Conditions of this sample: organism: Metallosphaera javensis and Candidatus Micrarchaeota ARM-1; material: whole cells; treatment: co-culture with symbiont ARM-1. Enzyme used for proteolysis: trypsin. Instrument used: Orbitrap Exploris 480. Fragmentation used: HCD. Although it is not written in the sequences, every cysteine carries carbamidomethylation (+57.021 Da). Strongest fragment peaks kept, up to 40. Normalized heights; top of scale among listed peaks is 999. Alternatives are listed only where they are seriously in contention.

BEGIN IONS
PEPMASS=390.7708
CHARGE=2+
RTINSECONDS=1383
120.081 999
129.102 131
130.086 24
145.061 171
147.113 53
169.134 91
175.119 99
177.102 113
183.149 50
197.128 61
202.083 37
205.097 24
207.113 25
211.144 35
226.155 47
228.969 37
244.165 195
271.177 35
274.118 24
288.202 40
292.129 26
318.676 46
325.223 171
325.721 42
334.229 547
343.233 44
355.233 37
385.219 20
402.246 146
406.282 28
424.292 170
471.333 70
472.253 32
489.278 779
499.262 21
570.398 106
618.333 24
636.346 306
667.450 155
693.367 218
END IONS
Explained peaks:
129.102: y1-H2O
130.086: y1-NH3
147.113: y1
183.149: a2
211.144: b2
226.155: y2-H2O
244.165: y2
325.223: y3-H2O
334.229: y6²⁺
343.233: y3
424.292: internal-PVKV
471.333: y4
570.398: y5
667.450: y6
Matches: {"LPVKVPK": "firm"}
Modified residues: none; Molecular formula: C38H69N9O8; Calculated mass: 779.5269 Da; Matched intensity: 34%; Bond coverage: 6 of 6; Neutral mass: 779.527 Da